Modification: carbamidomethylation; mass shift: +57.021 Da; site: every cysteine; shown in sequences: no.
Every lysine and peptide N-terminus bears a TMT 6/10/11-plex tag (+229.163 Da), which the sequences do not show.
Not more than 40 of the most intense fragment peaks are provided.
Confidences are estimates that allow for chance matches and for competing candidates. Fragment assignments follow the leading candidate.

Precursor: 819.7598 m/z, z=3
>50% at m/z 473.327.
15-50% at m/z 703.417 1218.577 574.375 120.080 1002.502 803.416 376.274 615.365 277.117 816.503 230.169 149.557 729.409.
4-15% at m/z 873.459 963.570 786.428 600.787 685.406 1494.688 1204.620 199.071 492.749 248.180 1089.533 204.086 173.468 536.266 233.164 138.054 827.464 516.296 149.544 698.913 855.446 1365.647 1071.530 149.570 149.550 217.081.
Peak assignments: 376.27 y1, 473.33 y2, 574.38 y3, 703.42 y4, 816.50 y5, 963.57 y6, 516.30 b3, 615.37 b4, 729.41 b5, 786.43 b6, 873.46 b7, 1002.50 b8, 1089.53 b9, 1218.58 b10, 1365.65 b11, 1494.69 b12, 685.41 y4-H2O, 855.45 b7-H2O, 1071.53 b9-H2O, 199.07 SE-H2O internal, 217.08 SE internal, 277.12 EF internal, 120.08 F immonium, 230.17 whole tag
Interpretation: AQSVNGSESEFEFIETPK
Probability correct: 90%
Formula: C103[13C]8H171N23[15N]2O37
Theoretical neutral mass: 2456.2477 Da
Bond coverage: 15 of 17
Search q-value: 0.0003
Protein: sphingolipid C(9)-methyltransferase (CTHT_0071450, G0SFN1)
Protein positions: 4-21
Protein's organism: Chaetomium thermophilum

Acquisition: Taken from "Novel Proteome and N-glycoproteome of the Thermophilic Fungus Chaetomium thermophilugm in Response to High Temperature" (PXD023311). The analysed material came from Thermochaetoides thermophila. Experimental condition: strain: CGMCC 3.17990; material: mycelium; medium: CCM medium; time: 3 days growth; temperature: 30, 50 and 55 °C mixed in one TMT set; fraction: 7. Digestion protease: trypsin. Tandem mass spectra were obtained on Q Exactive Plus by means of HCD fragmentation.